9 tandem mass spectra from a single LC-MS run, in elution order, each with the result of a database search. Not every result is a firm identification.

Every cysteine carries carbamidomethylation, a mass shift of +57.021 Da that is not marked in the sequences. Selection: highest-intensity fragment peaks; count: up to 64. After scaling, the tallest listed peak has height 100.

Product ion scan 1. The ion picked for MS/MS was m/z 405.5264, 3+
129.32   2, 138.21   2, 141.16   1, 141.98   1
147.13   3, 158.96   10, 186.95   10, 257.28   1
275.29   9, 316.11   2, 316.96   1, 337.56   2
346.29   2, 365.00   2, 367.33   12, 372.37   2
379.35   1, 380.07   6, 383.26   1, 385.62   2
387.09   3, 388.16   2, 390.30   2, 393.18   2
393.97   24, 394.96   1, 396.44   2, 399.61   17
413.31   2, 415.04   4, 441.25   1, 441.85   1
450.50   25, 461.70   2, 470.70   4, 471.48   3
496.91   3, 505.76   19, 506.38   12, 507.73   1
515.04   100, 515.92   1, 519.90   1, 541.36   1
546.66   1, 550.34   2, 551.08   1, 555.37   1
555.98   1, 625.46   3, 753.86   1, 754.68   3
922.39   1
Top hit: DAEAHATEDKK
Confidence in the match: confident
Precursor mass error: -0.1 ppm | Explained intensity: 69% | Protein: Chaperone protein DnaK (dnaK, Q1MN11) | Measured neutral mass: 1213.557 Da | Residues whose order the peaks leave open: H5-E8
Ion assignments:
515.04: y9 2+
450.50: y8 2+
505.76: y9-H2O 2+
399.61: precursor-H2O 3+
367.33: y10 3+
158.96: a2 or b3 2+
186.95: b2
275.29: y2
470.70: b9 2+
415.04: y7 2+
387.09: b4
147.13: y1
413.31: b8 2+
550.34: y10 2+
138.21: y2 2+

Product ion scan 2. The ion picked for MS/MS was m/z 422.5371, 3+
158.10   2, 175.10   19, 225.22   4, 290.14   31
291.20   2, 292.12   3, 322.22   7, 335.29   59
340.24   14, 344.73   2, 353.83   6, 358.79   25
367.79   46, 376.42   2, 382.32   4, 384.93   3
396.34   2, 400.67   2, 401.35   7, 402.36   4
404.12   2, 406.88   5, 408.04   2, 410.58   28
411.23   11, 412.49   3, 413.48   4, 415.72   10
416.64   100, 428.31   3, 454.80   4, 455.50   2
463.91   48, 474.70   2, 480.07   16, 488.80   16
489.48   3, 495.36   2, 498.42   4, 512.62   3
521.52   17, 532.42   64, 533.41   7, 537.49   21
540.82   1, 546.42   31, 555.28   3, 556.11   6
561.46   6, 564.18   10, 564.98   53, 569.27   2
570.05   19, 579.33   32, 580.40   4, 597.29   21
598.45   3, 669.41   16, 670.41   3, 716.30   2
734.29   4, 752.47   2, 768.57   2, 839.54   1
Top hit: HSDASVHIEDR
Confidence in the match: confident
Precursor mass error: +7.8 ppm | Explained intensity: 75% | Protein: Probable branched-chain-amino-acid aminotransferase (RL2283, Q1MGZ2) | Measured neutral mass: 1264.589 Da | Residues whose order the peaks leave open: I8-E9
Ion assignments:
416.64: precursor-H2O 3+
532.42: y4
335.29: y5 2+
564.98: y10 2+
463.91: y8 2+
367.79: b7 2+
290.14: y2
546.42: b10 2+
358.79: b7-H2O 2+ or b10-H2O 3+
597.29: b6
537.49: b10-H2O 2+
175.10: y1
521.52: y9 2+
669.41: y5
488.80: b9 2+
340.24: b3
411.23: b4
533.41: y4 isotope
322.22: b3-H2O
225.22: b2
498.42: b5
734.29: b7
384.93: y6 2+
428.31: y7 2+
598.45: b6 isotope
670.41: y5 isotope

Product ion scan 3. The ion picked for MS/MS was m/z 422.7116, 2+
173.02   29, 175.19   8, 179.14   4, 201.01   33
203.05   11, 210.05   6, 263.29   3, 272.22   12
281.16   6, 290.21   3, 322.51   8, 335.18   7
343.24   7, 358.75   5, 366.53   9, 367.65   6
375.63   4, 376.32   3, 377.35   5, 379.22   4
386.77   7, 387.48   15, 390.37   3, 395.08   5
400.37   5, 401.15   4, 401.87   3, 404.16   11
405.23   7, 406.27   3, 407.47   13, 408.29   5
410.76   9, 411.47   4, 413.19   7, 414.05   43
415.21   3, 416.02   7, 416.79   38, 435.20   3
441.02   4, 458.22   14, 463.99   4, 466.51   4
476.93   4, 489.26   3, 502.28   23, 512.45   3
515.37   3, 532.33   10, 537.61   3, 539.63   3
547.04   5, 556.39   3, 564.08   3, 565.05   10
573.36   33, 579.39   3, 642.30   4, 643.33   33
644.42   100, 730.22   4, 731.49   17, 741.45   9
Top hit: SLAADPDR
Confidence in the match: confident
Precursor mass error: +0.0 ppm | Explained intensity: 41% | Protein: 2-dehydro-3-deoxygluconokinase (kdgK, Q1MDE1) | Measured neutral mass: 843.409 Da | Residues whose order the peaks leave open: S1-L2
Ion assignments:
644.42: y6
414.05: precursor-H2O 2+
201.01: b2
573.36: y5
502.28: y4
458.22: b5
272.22: b3
175.19: y1
343.24: b4
290.21: y2

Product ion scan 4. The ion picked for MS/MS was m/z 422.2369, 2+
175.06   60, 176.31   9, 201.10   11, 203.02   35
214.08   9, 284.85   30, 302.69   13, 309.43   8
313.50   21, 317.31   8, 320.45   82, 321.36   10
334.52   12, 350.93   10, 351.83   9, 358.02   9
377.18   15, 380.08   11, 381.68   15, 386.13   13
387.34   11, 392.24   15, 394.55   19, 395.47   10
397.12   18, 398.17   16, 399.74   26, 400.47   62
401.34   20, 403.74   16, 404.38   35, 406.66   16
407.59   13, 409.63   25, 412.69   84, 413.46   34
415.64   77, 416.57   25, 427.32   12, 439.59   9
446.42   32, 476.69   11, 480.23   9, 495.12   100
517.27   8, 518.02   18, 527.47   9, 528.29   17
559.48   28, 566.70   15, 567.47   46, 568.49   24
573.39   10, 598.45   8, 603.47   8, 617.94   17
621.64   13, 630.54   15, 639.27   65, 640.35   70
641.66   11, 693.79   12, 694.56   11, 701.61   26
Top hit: AAAALEAAR
Confidence in the match: fairly confident
Precursor mass error: -2.1 ppm | Explained intensity: 13% | Protein: Hydrolase (RL0885, Q1MKX2) | Measured neutral mass: 842.459 Da | Residues whose order the peaks leave open: none
Ion assignments:
175.06: y1
446.42: y4
559.48: y5
701.61: y7
630.54: y6
527.47: b6
214.08: b3
317.31: y3
598.45: b7

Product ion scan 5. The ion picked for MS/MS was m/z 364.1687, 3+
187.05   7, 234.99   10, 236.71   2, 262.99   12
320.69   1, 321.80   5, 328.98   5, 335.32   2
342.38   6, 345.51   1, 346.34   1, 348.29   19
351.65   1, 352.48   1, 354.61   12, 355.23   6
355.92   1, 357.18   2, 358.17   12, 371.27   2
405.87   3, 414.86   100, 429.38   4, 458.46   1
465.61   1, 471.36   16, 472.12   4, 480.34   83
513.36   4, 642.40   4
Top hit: MMSVGLHCR
Confidence in the match: confident
Precursor mass error: -3.6 ppm | Explained intensity: 75% | Protein: Chitooligosaccharide deacetylase (RL3587, Q1MDA1) | Measured neutral mass: 1089.484 Da | Residues whose order the peaks leave open: G5-R9
Ion assignments:
414.86: y7 2+
480.34: y8 2+
471.36: y8-H2O 2+
262.99: b2
358.17: precursor-H2O 3+
234.99: a2
321.80: y5 2+
642.40: y5
405.87: y7-H2O 2+
371.27: y6 2+

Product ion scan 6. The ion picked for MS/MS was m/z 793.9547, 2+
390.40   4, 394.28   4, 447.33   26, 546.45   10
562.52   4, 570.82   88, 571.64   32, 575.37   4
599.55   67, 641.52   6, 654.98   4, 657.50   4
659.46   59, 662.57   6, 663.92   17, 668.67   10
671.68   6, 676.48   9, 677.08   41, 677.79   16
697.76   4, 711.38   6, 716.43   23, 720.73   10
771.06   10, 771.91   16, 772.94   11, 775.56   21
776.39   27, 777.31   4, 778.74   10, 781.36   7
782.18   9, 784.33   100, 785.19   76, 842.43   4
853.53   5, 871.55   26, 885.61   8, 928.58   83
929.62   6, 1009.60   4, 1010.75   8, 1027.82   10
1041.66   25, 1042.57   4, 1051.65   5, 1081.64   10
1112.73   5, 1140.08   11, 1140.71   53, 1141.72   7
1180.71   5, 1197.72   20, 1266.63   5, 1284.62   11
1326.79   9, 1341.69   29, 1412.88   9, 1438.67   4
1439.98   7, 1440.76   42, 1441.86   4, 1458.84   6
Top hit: FIEGIRPDLVGSGVK
Confidence in the match: confident
Precursor mass error: +7.6 ppm | Explained intensity: 57% | Protein: Nitrogenase protein alpha chain (nifD, Q1M7Z3) | Measured neutral mass: 1585.895 Da | Residues whose order the peaks leave open: E3-G4, P7-D8, V10-S12
Ion assignments:
570.82: y11 2+ or b10 2+
928.58: b8
599.55: y12 2+ or b11 2+
659.46: y7
1140.71: y11
1440.76: b14
1341.69: b13
447.33: y5 or b4
871.55: y9
1041.66: b9
716.43: b6
1197.72: y12 or b11
663.92: y13 2+
1284.62: b12
720.73: y14 2+
1027.82: y10
546.45: y6
1326.79: y13
1412.88: a14
1141.72: y11 isotope
1439.98: y14
641.52: y7-H2O
929.62: b8 isotope
853.53: y9-H2O
1112.73: a10
1266.63: b12-H2O
1009.60: y10-H2O
1042.57: b9 isotope
1441.86: b14 isotope
654.98: y13-H2O 2+

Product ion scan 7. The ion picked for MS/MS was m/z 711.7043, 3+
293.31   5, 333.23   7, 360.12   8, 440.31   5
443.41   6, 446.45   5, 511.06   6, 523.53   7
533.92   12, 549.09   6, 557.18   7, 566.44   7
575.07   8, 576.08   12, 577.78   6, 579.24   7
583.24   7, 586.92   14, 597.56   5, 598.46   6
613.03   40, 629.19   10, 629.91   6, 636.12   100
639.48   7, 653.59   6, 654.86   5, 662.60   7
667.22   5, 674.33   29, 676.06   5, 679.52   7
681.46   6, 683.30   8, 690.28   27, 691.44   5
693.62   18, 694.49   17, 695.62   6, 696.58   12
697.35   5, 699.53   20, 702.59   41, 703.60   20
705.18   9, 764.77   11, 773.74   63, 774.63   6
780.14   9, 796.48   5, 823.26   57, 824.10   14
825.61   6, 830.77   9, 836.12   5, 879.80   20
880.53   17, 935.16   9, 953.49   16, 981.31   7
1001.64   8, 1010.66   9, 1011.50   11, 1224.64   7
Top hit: IDFLVHAIGFSDKDELTGR
Confidence in the match: confident
Precursor mass error: +0.4 ppm | Explained intensity: 50% | Protein: Enoyl-[acyl-carrier-protein] reductase [NADH] (fabI2, Q1MKJ7) | Measured neutral mass: 2132.091 Da | Residues whose order the peaks leave open: G9-F10, S11-K13, E15-L16, T17-R19
Ion assignments:
636.12: y17 3+
773.74: y14 2+
823.26: y15 2+
613.03: y11 2+
674.33: y18 3+
690.28: y6
879.80: y16 2+
953.49: y17 2+
586.92: y16 3+
1010.66: y18 2+
705.18: y13 2+
780.14: b14 2+
1001.64: y18-H2O 2+
333.23: y3
1224.64: y11
511.06: y9 2+
796.48: b7
691.44: y6 isotope

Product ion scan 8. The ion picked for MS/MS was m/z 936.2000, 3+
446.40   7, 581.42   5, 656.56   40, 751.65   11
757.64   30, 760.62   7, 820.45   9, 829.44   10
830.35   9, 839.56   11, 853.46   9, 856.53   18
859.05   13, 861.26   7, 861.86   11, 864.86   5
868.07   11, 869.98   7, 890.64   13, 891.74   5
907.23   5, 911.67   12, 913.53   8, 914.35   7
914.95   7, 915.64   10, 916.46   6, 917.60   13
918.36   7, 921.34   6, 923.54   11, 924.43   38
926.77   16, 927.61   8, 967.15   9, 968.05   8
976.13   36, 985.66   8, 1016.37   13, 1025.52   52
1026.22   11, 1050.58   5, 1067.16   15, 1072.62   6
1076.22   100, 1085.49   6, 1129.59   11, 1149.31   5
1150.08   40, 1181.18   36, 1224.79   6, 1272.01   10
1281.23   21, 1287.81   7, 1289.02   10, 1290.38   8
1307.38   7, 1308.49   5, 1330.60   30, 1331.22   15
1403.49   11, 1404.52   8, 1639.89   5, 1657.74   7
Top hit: ATGDRLPLLLVPTTAGTGSEVTPISIVK
Confidence in the match: confident
Precursor mass error: -2.5 ppm | Explained intensity: 61% | Protein: Alcohol dehydrogenase 2 (pRL100103, Q1M843) | Measured neutral mass: 2805.578 Da | Residues whose order the peaks leave open: A1-L10, P12-A15, G16-T17, P23-I24
Ion assignments:
1076.22: b22 2+
1025.52: b21 2+
1150.08: b11
656.56: y6
976.13: b20 2+
1181.18: b24 2+
757.64: y7
1281.23: b26 2+
856.53: y8
926.77: y19-H2O 2+
1331.22: b27 2+
1067.16: b22-H2O 2+
859.05: b18-H2O 2+
911.67: b19 2+
1129.59: y11
751.65: b15-H2O 2+
839.56: b17 2+ or y8-NH3
868.07: b18 2+
829.44: y17 2+
967.15: b20-H2O 2+
985.66: y9
446.40: y4
1287.81: y13
760.62: b15 2+
1072.62: y10
1224.79: b25 2+
1050.58: b10

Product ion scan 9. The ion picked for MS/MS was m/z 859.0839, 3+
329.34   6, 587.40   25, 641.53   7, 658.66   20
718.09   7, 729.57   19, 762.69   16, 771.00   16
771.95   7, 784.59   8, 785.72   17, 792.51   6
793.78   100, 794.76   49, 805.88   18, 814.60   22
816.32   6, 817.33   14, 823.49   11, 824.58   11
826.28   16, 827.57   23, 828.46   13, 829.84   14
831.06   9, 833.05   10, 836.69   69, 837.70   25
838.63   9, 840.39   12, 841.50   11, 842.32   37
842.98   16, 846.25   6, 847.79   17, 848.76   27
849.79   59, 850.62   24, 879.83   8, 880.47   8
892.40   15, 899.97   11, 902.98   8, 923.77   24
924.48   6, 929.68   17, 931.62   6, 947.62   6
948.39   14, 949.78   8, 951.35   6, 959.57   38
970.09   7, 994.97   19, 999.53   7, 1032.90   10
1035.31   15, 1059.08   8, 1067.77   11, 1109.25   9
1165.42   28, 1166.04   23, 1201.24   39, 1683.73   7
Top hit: AQEIYIVMSGEMM[Oxidation]ALYAANNIAR
Confidence in the match: tentative
Other contenders: AQEIYIVMSGEM[Oxidation]MALYAANNIAR [tentative]
The site of the modification is ambiguous.
Protein: Nitrogenase iron protein (nifH, Q1M7Z2) | Measured neutral mass: 2574.230 Da
Ion assignments, assuming the first:
1201.24: b22 2+
959.57: b17 2+
842.32: b15 2+
587.40: y5
1166.04: b21 2+
814.60: y15 2+
658.66: y6
729.57: y7
994.97: b18 2+
929.68: y17 2+
771.00: y14 2+
892.40: y8
948.39: b8
817.33: b7
1067.77: y19 2+
1109.25: b20 2+
1683.73: b15
641.53: y6-NH3
931.62: b8-NH3
329.34: b3

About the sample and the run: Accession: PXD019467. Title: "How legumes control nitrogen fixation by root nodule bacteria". Sample from Rhizobium johnstonii 3841. The study compares the proteome of Rhizobium leguminosarum bv. viciae 3841 bacteroids isolated from pea root nodules with free-living cells, to support building a core metabolic model of bacteroid metabolism. Unlabelled bacteroids were mixed with 15N-labelled free-living cells in equal protein amounts (three replicates), separated by SDS-PAGE into gel slices, and each slice was analysed by LC-MS/MS. Sample conditions: strain: 3841; material: bacterial cells (nodule bacteroids mixed with free-living cells); mix: unlabelled pea nodule bacteroids vs 15N-labelled free-living cells (AMS with succinate). Peptides were generated by digestion with trypsin. Peptides were fragmented with CID and the spectra were recorded on LTQ Orbitrap. Fragment tolerance: 0.5 m/z.